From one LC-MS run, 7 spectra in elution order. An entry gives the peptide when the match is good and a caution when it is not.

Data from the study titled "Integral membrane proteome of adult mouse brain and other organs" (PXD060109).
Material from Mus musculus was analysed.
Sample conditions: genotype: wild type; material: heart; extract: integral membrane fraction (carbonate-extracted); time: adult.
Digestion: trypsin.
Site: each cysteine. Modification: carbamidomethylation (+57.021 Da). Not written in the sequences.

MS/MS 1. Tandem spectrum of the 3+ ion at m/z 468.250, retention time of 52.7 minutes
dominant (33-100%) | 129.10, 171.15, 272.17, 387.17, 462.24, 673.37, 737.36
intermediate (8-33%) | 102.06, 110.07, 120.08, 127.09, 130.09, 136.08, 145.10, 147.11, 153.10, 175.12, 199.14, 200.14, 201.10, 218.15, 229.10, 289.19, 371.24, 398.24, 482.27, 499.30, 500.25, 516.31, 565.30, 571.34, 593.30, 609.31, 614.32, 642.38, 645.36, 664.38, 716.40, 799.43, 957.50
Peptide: KT[+27.9949]TVLAM[+15.9949]DQVPR, tentative, 45%; else KTT[+27.9949]VLAM[+15.9949]DQVPR, tentative, 45%
Measured neutral mass: 1401.728 Da
What each peak is (first sequence): 175.12 y1+ | 272.17 y2+ | 371.24 y3+ | 499.30 y4+ | 614.32 y5+ | 571.34 b5+ | 642.38 b6+ | 482.27 y4-NH3+

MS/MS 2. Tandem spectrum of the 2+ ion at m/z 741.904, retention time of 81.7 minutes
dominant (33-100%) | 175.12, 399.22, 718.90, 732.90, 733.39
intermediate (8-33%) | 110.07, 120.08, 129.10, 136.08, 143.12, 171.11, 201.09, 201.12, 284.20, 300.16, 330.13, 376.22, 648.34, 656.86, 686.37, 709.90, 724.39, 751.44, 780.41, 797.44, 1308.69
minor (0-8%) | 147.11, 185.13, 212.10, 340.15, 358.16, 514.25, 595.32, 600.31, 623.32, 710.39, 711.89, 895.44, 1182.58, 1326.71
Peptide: GLLSSLDHTS[+27.9949]IRR, speculative, 25%; else GLLSSLDHT[+27.9949]SIRR, speculative, 15%
Measured neutral mass: 1481.793 Da
What each peak is (first sequence): 175.12 y1+ | 797.44 y6+ | 399.22 y6++ | 600.31 y10++ | 656.86 y11++ | 171.11 b2+ | 284.20 b3+ | 686.37 b7+ | 1308.69 b12+ | 780.41 y6-NH3+ | 895.44 y7-NH3+ | 1182.58 y10-NH3+ | 648.34 y11-NH3++ | 143.12 a2+ | 732.90 precursor-H2O++ | 733.39 precursor-NH3++ | 201.12 int LS | 110.07 Imm-H

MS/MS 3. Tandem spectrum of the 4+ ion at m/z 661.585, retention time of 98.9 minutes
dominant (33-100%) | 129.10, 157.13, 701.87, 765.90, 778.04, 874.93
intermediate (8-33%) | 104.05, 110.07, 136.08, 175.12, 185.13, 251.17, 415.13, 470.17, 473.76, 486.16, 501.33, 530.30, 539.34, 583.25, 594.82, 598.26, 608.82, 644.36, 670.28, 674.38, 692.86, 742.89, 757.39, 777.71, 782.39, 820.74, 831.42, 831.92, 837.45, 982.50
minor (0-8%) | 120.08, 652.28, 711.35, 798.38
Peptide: ALKPPCDLSMQS[+27.9949]VEIAGTTDGIRR, good, 90%
Modified residues: formylation on S12 | Molecular formula: C110H187N33O38S2 | Calculated monoisotopic mass: 2642.3156 Da | Bond coverage: 13 of 23 | Protein's organism: Mus musculus | Measured neutral mass: 2642.311 Da
What each peak is: 175.12 y1+ | 501.33 y4+ | 251.17 y4++ | 473.76 y9++ | 530.30 y10++ | 594.82 y11++ | 644.36 y12++ | 701.87 y13++ | 765.90 y14++ | 831.42 y15++ | 874.93 y16++ | 777.71 y21+++ | 185.13 b2+ | 782.39 b7+ | 982.50 b9+ | 692.86 y13-H2O++ | 757.39 y14-NH3++ | 157.13 a2+ | 470.17 int PPCD | 583.25 int PPCDL | 670.28 int PPCDLS | 104.05 Imm-M | 778.04 y21+++ isotope | 831.92 y15++ isotope

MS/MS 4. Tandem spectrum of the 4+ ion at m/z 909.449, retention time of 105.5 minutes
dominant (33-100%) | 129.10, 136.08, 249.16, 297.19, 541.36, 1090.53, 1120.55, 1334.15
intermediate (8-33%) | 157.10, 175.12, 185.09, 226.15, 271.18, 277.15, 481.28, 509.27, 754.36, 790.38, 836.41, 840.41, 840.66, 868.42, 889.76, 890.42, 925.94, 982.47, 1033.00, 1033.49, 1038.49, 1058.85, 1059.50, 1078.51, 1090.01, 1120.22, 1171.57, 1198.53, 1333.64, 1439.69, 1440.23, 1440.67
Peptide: YLPSPAKPDPNLYNTLDLN[-17.0265]GGKGGPGDEDDPLRR, speculative, 30%
Measured neutral mass: 3633.767 Da
What each peak is: 175.12 y1+ | 541.36 y4+ | 271.18 y4++ | 868.42 y17++ | 925.94 y18++ | 982.47 y19++ | 1033.00 y20++ | 1090.01 y21++ | 1171.57 y22++ | 1333.64 y25++ | 1439.69 y27++ | 1058.85 y30+++ | 1120.22 y32+++ | 840.41 y32++++ | 277.15 b2+ | 836.41 b15++ | 754.36 y15-H2O++ | 249.16 a2+ | 157.10 int PS-CO | 185.09 int PS | 226.15 int KP | 297.19 int PAK | 481.28 int PSPAK | 509.27 int PAKPD | 136.08 Imm-Y | 840.66 y32++++ isotope | 1033.49 y20++ isotope | 1120.55 y32+++ isotope

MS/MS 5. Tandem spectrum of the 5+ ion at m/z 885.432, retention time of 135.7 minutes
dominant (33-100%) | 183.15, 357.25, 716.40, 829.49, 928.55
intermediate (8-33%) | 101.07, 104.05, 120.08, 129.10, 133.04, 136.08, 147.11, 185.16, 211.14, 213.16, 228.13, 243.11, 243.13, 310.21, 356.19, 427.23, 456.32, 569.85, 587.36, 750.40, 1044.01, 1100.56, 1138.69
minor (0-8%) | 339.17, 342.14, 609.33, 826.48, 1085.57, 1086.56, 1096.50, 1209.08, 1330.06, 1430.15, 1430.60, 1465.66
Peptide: LNQATVTSNRPGLFYGQCSEICGSNHS[+27.9949]FMPIVLEMVPLK, speculative, 20%; else LNQATVTSNRPGLFYGQCSEICGS[+27.9949]NHSFMPIVLEMVPLK, speculative, 15%
Measured neutral mass: 4422.124 Da
What each peak is (first sequence): 147.11 y1+ | 357.25 y3+ | 456.32 y4+ | 587.36 y5+ | 716.40 y6+ | 829.49 y7+ | 928.55 y8+ | 1138.69 y10+ | 569.85 y10++ | 1044.01 y18++ | 1100.56 y19++ | 228.13 b2+ | 356.19 b3+ | 427.23 b4+ | 1085.57 b10+ | 750.40 b14++ | 129.10 y1-H2O+ | 339.17 b3-NH3+ | 609.33 b6-H2O+ | 183.15 int PI-CO | 185.16 int IV-CO | 211.14 int PI | 213.16 int IV | 243.11 int NQ | 243.13 int EI | 310.21 int PIV | 101.07 Imm-Q | 104.05 Imm-M | 120.08 Imm-F | 133.04 Imm-C(cam) | 136.08 Imm-Y

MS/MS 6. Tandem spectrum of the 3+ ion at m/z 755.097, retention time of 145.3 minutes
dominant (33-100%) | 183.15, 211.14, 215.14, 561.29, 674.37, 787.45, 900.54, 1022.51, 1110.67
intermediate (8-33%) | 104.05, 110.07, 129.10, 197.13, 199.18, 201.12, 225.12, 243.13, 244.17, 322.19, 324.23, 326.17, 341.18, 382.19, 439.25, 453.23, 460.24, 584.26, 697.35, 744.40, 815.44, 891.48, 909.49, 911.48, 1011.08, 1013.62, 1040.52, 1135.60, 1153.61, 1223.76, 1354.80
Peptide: ELTLMALHMIPLILLTTS[+27.9949]PK, fair, 70%; else ELTLMALHMIPLILLTT[+27.9949]SPK, speculative, 20%
Measured neutral mass: 2262.269 Da
What each peak is (first sequence): 244.17 y2+ | 460.24 y4+ | 561.29 y5+ | 674.37 y6+ | 787.45 y7+ | 900.54 y8+ | 1013.62 y9+ | 1110.67 y10+ | 1223.76 y11+ | 1354.80 y12+ | 1011.08 y18++ | 243.13 b2+ | 909.49 b8+ | 1040.52 b9+ | 1153.61 b10+ | 129.10 y1-H2O+ | 341.18 y3-H2O+ | 225.12 b2-H2O+ | 326.17 b3-H2O+ | 439.25 b4-H2O+ | 891.48 b8-H2O+ | 1022.51 b9-H2O+ | 1135.60 b10-H2O+ | 215.14 a2+ | 183.15 int IP-CO | 211.14 int IP | 322.19 int ALH | 324.23 int IPL | 382.19 int LHM | 453.23 int MALH | 104.05 Imm-M | 110.07 Imm-H

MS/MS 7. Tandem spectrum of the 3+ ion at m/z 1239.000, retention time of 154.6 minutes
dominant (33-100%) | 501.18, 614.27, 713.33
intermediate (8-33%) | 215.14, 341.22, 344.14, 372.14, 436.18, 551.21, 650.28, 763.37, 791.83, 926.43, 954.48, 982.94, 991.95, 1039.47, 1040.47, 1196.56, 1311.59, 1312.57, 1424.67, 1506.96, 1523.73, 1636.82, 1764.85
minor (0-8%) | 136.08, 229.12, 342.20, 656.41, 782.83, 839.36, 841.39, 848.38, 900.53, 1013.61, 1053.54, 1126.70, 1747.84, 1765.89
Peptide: LTHTSTM[+15.9949]DAQEVETIWTILPAVILIMIALPSLR + a sodium ion in place of a proton (+21.982 Da) (site open), tentative, 40%
Measured neutral mass: 3713.978 Da
What each peak is: 656.41 y6+ | 900.53 y8+ | 1013.61 y9+ | 1126.70 y10+ | 1506.96 y14+ | 215.14 b2+ | 791.83 b14++ | 848.38 b15++ | 991.95 b17++ | 782.83 b14-H2O++ | 839.36 b15-H2O++ | 982.94 b17-H2O++ | 1039.47 b18-H2O++